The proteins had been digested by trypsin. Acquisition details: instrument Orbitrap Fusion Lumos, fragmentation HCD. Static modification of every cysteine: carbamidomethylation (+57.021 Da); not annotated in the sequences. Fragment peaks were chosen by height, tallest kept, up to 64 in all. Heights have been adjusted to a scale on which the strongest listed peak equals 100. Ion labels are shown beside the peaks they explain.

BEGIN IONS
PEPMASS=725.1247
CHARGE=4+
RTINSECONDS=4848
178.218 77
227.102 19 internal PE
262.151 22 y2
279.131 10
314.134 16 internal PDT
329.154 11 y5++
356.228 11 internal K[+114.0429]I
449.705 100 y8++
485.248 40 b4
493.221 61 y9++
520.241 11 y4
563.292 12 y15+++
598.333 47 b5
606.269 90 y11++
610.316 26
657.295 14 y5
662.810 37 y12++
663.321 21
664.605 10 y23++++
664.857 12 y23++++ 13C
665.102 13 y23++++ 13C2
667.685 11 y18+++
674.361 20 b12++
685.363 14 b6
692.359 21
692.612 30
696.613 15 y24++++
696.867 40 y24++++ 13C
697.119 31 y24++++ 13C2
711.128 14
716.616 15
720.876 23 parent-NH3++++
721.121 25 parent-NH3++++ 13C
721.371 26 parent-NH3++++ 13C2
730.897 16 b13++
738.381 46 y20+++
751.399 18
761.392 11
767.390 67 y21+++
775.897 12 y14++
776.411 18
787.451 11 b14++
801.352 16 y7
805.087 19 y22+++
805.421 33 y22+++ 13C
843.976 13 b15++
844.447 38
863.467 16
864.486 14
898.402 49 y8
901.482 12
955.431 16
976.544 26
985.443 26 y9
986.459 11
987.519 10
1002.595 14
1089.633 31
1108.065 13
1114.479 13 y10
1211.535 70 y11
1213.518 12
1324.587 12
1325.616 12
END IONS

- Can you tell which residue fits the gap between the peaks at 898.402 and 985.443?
  Gap: 87.041 | Match: serine (S) | Residue mass: 87.032

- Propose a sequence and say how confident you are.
    GGQK[+114.0429]ISPDTVLHLILPESPGSHEESR: 99%